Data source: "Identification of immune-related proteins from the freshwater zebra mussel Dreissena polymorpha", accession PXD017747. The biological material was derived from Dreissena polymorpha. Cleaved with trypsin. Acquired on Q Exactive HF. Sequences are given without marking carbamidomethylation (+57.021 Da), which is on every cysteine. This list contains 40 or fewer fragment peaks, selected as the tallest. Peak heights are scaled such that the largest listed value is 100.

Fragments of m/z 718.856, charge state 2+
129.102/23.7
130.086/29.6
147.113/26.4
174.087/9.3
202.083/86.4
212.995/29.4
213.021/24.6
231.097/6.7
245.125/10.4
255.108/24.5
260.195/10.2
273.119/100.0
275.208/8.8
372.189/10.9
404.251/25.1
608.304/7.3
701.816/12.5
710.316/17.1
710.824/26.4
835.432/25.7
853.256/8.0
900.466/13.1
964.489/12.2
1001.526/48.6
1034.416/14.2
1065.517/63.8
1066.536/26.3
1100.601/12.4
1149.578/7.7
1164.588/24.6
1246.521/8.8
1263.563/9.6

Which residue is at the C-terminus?
K, that is, lysine.

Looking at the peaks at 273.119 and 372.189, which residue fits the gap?
With a residue mass of 99.068, valine (V) matches the gap of 99.070.

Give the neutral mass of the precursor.
It comes to 1435.697 Da, via (m/z − 1.00728) × 2.

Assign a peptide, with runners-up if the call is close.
{"NSAVTEVQGM[Oxidation]EKK": 0.99}

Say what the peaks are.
{"129.102": "y1-18", "130.086": "y1-17", "147.113": "y1", "174.087": "a2", "202.083": "b2", "231.097": "internal TE", "245.125": "a3", "255.108": "b3-18", "273.119": "b3", "275.208": "y2", "372.189": "b4", "404.251": "y3", "608.304": "y5", "835.432": "y7", "964.489": "y8", "1001.526": "y9-64", "1065.517": "y9", "1100.601": "y10-64", "1164.588": "y10"}

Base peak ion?
What appears at m/z 273.119 is b3, namely the first 3 residues (NSA), charge 1+.

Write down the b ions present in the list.
b2, b3 and b4.

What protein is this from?
Apple domain-containing protein (DPMN_079642, A0A9D4BQ93), residues 100 to 112; number of other genes with the same peptide: 1.

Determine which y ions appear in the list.
y1, y2, y3, y5, y7, y8, y9 and y10.